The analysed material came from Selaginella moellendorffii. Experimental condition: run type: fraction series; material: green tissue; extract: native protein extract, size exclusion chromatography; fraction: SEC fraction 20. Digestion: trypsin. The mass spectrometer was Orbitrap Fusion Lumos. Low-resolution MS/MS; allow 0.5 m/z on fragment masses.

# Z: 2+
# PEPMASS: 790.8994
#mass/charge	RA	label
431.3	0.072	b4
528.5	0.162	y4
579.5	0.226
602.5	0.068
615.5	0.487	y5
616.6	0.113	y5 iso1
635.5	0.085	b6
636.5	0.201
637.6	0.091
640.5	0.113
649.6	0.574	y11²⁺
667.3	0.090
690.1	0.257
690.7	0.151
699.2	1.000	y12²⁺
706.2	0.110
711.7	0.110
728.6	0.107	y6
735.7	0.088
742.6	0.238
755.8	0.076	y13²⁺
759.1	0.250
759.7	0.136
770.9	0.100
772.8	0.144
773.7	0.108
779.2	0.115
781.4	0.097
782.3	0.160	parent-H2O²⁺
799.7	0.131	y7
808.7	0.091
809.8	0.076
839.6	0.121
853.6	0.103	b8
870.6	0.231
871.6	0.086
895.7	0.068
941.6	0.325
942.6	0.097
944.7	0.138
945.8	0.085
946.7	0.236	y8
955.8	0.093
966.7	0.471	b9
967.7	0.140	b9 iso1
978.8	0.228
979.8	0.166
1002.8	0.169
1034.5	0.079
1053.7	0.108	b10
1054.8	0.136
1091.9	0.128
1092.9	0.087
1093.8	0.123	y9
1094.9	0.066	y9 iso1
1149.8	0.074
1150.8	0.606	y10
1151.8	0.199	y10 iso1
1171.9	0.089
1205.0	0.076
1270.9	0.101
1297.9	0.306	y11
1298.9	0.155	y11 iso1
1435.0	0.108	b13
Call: ALVM(ox)GFM(ox)AISSFFK, 0.99
Modified residues: oxidation on M4 and oxidation on M7; Elemental formula: C74H113N15O19S2; Monoisotopic mass: 1579.7779 Da; Precursor error: +4.0 ppm; Explained intensity: 51%; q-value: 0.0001; Observed mass: 1579.784 Da